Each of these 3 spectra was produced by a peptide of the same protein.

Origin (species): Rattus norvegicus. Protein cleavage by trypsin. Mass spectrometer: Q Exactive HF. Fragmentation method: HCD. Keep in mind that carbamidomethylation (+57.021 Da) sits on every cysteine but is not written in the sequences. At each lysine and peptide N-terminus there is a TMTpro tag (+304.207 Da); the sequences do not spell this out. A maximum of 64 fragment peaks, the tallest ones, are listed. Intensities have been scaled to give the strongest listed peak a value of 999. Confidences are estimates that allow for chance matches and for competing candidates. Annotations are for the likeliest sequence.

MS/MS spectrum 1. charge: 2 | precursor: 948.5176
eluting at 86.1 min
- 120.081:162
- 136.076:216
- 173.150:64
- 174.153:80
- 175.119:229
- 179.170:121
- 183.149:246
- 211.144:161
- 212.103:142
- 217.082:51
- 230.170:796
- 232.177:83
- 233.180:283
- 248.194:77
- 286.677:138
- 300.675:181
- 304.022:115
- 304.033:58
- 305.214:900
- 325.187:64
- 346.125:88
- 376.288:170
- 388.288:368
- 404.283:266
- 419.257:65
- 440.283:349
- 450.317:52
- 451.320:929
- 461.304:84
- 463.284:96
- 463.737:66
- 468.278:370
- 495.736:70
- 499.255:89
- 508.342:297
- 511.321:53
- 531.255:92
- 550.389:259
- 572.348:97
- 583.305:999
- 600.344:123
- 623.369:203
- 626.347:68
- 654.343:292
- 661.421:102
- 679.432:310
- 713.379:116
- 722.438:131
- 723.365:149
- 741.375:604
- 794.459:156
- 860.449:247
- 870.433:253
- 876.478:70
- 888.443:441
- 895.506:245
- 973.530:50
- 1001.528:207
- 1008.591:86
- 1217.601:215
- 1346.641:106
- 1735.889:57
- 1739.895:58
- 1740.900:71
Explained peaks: b2 (583.305), y1 (451.320), tag ion (305.214), b4 (741.375), b5 (888.443), b1 (468.278), a1 (440.283), y3 (679.432), b3 (654.343), y2 (550.389), b5-H2O (870.433), a5 (860.449), y5 (895.506), Imm-Y (136.076), b8 (1217.601), b6 (1001.528), Imm-F (120.081), y4 (794.459), b4-H2O (723.365), a4 (713.379), b9 (1346.641), y3-H2O (661.421), TDE internal (346.125), y6 (1008.591), a3 (626.347), TD internal (217.082), a6 (973.530)
Ranking: {"YDASFITDEVK": "secure"}

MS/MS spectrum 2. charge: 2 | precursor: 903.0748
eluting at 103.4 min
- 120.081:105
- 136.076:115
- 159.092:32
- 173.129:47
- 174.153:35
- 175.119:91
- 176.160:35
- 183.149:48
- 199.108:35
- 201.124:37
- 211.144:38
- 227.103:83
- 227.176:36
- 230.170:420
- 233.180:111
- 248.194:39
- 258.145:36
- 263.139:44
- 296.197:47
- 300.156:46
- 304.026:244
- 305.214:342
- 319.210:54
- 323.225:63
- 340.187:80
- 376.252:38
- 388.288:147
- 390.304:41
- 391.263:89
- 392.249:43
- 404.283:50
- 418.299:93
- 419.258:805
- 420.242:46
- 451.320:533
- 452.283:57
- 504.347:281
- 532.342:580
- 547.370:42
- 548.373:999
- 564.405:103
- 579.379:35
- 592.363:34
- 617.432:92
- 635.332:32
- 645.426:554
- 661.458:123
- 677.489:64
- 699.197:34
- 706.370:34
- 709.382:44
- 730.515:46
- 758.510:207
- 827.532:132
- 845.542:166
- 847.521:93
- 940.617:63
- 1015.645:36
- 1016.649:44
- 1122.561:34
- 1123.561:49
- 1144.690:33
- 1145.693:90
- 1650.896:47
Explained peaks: y2 (548.373), b1 (419.258), b2 (532.342), b3 (645.426), y1 (451.320), tag ion (305.214), a2 (504.347), b4 (758.510), b5 (845.542), b5-H2O (827.532), y3 (661.458), y5 (847.521), a3 (617.432), a1 (391.263), ELP internal (340.187), b6-H2O (940.617), LP-CO internal (183.149), LS-CO internal (173.129), IGE internal (300.156), a4 (730.515), b7 isotope (1016.649), LP internal (211.144), LS internal (201.124), SIG internal (258.145), IL internal (227.176), b7 (1015.645), b8 (1144.690)
Ranking: {"NILLSIGELPK": "secure"}

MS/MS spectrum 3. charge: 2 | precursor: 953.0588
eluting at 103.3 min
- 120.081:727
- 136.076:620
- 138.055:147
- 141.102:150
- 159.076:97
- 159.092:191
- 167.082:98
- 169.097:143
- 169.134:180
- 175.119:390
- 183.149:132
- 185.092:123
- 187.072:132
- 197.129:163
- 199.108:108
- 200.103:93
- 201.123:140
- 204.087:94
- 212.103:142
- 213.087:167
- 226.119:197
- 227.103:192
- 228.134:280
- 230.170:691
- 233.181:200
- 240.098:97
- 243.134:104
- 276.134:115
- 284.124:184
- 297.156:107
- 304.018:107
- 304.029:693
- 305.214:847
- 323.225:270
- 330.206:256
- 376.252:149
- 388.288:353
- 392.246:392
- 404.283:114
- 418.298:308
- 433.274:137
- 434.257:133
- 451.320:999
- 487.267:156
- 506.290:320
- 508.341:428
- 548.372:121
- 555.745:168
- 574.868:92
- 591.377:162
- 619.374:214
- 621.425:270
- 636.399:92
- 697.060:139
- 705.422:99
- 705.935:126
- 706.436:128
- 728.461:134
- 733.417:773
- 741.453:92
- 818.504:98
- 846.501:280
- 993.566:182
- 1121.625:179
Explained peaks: y1 (451.320), tag ion (305.214), b4 (733.417), Imm-F (120.081), Imm-Y (136.076), y2 (508.341), b1 (392.246), b2 (506.290), b5 (846.501), y3 (621.425), b3 (619.374), b6 (993.566), b7 (1121.625), a3 (591.377), a4 (705.422), a5 (818.504)
Ranking: {"SNLNIFQYIGK": "secure"}

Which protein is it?
Microsomal triglyceride transfer protein large subunit (Mttp, D4A1W8).

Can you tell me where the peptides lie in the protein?
YDASFITDEVK (511-521), NILLSIGELPK (559-569), SNLNIFQYIGK (646-656).

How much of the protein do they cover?
33 of 896 residues (4%).